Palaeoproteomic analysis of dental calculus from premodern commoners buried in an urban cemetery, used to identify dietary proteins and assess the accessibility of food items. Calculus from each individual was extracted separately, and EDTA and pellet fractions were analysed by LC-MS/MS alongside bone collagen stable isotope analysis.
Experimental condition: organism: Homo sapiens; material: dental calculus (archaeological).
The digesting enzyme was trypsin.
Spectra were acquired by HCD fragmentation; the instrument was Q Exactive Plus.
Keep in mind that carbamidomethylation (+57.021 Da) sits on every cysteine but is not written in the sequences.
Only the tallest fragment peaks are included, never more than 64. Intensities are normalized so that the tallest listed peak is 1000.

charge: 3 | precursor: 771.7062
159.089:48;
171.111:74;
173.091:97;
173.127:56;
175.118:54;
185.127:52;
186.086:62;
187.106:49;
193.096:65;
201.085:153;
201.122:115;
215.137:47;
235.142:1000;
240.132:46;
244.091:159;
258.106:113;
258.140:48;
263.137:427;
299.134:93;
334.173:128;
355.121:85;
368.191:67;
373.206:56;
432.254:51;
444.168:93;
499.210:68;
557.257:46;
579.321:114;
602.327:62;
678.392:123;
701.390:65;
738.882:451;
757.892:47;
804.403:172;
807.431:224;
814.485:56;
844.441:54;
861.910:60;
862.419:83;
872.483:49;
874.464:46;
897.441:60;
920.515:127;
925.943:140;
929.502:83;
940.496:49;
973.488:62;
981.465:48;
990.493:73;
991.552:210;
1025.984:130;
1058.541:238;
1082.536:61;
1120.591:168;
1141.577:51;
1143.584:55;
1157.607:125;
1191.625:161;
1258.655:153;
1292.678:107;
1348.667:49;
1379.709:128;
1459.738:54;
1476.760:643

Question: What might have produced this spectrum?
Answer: YVAEGAN[+0.9840]MPSTAEAIEVFREK (prob. 99%)

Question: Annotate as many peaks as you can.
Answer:
235.14 a2+
1476.76 y13+
738.88 y13++
263.14 b2+
807.43 y6+
991.55 y8+
804.40 y14++
1120.59 y9+
1191.63 y10+
244.09 int(GAN[+0.9840])
201.09 int(AE)
925.94 y17++
1025.98 y19++
334.17 b3+
1379.71 y12+
920.52 y7+
678.39 y5+
579.32 y4+
258.11 int(AEG)
1292.68 y11+
173.09 int(TA)
862.42 y15++ isotope
171.11 int(VA)
897.44 y16++
861.91 y15++
1459.74 y13-NH3+
185.13 int(AI)
432.25 y3+
981.47 y18-H2O++
258.14 y2-H2O+

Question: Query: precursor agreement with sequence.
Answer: theoretical_mz=771.7071; error=-1.2 ppm.